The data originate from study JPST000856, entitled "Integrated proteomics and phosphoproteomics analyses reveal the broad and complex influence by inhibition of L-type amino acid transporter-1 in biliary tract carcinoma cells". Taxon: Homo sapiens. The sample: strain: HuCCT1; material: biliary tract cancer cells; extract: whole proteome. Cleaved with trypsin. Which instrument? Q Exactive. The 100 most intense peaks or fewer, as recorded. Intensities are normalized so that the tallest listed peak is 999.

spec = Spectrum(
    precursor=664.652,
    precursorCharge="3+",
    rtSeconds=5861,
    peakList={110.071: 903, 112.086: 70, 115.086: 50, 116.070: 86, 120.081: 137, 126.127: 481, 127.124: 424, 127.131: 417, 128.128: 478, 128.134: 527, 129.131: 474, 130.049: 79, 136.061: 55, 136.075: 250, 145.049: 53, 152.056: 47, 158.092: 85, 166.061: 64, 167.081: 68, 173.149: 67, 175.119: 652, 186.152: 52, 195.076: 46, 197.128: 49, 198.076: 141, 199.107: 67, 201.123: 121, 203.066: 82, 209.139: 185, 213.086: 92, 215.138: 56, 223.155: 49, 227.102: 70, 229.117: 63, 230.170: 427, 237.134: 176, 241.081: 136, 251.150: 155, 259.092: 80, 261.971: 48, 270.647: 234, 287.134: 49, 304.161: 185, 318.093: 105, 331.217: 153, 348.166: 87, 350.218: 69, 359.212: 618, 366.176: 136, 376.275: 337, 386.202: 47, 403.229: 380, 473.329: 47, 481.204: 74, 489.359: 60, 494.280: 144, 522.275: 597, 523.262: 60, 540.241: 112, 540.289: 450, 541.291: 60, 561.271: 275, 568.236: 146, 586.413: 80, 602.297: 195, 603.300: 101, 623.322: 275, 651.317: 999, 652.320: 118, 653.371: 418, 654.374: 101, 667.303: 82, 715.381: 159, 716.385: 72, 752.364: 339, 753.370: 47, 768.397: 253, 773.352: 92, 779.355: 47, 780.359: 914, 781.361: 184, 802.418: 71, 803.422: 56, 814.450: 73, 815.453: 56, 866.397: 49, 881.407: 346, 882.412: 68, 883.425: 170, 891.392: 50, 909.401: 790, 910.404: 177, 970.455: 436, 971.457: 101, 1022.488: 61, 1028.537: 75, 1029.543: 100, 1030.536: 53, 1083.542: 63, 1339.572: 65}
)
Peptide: (tmt)-EYEQ(deam)ELSDDLHVER [secure]
PTMs: a TMT 6/10/11-plex tag on the N-terminus and deamidation on Q4
Calculated mass: 1990.9323 Da
Intensity explained: 81%
Bond coverage: 13 of 13
Protein match: Large ribosomal subunit protein mL55 (MRPL55, Q7Z7F7)
Organism: Homo sapiens
Neutral mass: 1990.934 Da
Peak labels: 651.317 b3, 780.359 b4, 110.071 immonium H, 909.401 b5, 175.119 y1, 359.212 b1, 522.275 b2, 128.134 tag reporter, 126.127 tag reporter, 128.128 tag reporter, 129.131 tag reporter, 540.289 y4, 970.455 y8, 230.170 intact tag, 127.124 tag reporter, 653.371 y5, 127.131 tag reporter, 403.229 y3, 881.407 a5, 752.364 a4, 623.322 a3, 768.397 y6, 136.075 immonium Y, 270.647 y4 2+, 209.139 internal HV-CO, 304.161 y2, 781.361 b4 isotope, 910.404 b5 isotope, 237.134 internal HV, 883.425 y7, 251.150 internal LH, 331.217 a1, 494.280 a2, 241.081 internal EQ(deam)-H2O, 366.176 internal DLH, 201.123 internal LS, 652.320 b3 isotope, 318.093 internal SDD, 654.374 y5 isotope, 971.457 y8 isotope, 158.092 y1-NH3, 203.066 internal SD, 259.092 internal EQ(deam), 481.204 internal DDLH, 112.086 immonium R-NH3, 350.218 internal LHV, 882.412 a5 isotope, 1339.572 b9, 229.117 internal DL, 1083.542 y9, 1022.488 b6, 523.262 y4-NH3, 541.291 y4 isotope, 891.392 b5-H2O, 223.155 internal LH-CO, 866.397 y7-NH3, 287.134 y2-NH3, 386.202 y3-NH3, 753.370 a4 isotope